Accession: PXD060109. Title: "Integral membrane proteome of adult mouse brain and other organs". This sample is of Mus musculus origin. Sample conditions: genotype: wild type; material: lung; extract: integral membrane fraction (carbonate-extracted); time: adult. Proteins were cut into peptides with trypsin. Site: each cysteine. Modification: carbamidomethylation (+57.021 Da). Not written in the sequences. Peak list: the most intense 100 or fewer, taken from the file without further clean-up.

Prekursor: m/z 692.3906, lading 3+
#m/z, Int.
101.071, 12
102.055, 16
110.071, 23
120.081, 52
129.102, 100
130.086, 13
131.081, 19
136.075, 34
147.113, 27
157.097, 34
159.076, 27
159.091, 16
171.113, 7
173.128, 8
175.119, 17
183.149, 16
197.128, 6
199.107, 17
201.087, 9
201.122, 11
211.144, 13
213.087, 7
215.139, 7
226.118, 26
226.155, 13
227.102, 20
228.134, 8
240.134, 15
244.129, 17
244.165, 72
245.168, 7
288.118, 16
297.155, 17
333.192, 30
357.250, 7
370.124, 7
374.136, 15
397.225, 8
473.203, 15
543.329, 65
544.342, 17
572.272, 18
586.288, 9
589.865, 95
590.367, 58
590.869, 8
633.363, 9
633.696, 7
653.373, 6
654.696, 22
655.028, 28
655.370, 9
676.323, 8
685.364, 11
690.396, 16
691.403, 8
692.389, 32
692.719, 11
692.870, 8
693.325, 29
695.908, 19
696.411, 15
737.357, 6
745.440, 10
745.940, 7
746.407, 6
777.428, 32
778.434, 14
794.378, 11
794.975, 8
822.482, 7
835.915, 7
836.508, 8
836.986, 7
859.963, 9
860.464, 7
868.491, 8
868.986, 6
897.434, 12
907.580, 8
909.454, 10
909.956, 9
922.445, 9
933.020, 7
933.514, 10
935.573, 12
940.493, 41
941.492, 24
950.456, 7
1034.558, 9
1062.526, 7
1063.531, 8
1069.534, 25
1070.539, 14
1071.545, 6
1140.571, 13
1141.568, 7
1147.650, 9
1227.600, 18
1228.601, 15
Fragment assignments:
y1	147.113
y2	244.165
y3	357.250
y10++	589.865
y12++	695.908
y13++	745.440
y14++	794.975
y15++	868.491
y16++	933.020
y17+++	654.696
b2	211.144
b5	586.288
b6	685.364
b8	897.434
b13++	746.407
b15++	859.963
y1-H2O	129.102
y1-NH3	130.086
y2-H2O	226.155
y7-NH3++	397.225
a2	183.149
parent+++	692.389
int PEM[Oxidation]	374.136
int PEM[Oxidation]V	473.203
int PEM[Oxidation]VV	572.272
imm Q	101.071
imm E	102.055
y2 iso1	245.168
y10++ iso1	590.367
y10++ iso2	590.869
y17+++ iso1	655.028
parent+++ iso1	692.719
y12++ iso1	696.411
y13++ iso1	745.940
b15++ iso1	860.464
y15++ iso1	868.986
y16++ iso1	933.514
Proposed sequence: IPEM[Oxidation]VVPDVRLPEVQLPK
Confidence: very strong, 99%
Elemental formula: C94H159N23O27S
Calculated monoisotopic mass: 2074.1496 Da
Precursor error: +0.2 ppm
Bond coverage: 11 of 17
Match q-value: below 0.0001
Organism: Mus musculus
Order not fixed by the main ion series: P7-D8, V9-E13, V14-Q15
Probable second peptide in the scan: GVSAEYSFPLWK, charge 2, m/z 692.35; its peaks: b2 157.097, b3 244.129, y2 333.192, y4 543.329, y5 690.396, y6 777.428, y7 940.493, y8 1069.534, y9 1140.571, y10 1227.600